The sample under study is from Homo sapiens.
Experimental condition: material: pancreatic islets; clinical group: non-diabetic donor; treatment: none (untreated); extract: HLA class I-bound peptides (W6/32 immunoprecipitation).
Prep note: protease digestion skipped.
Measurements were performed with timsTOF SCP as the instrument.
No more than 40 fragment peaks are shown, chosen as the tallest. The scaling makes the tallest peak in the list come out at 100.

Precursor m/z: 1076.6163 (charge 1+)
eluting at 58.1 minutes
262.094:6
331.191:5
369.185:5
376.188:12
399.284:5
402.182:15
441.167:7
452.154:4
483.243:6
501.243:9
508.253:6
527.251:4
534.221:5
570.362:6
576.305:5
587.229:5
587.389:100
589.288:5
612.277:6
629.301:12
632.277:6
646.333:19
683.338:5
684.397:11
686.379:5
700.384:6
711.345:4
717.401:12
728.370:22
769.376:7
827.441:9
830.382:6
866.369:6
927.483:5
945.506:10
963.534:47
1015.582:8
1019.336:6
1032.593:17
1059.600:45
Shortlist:
- NLFDRVVTL (confidence 90%)
Modified residues: none | Precursor mass error: +6.0 ppm | Matched intensity: 52% | Source protein: E3 ubiquitin-protein ligase RNF123 (RNF123, Q5XPI4) | Protein's organism: Homo sapiens
Annotation: 587.389 (y5), 646.333 (b5), 945.506 (b8), 570.362 (y5-NH3), 684.397 (y6-H2O), 629.301 (b5-NH3), 728.370 (b6-NH3), 827.441 (b7-NH3), 927.483 (b8-H2O), 1059.600 (p-NH3), 376.188 (LFD internal)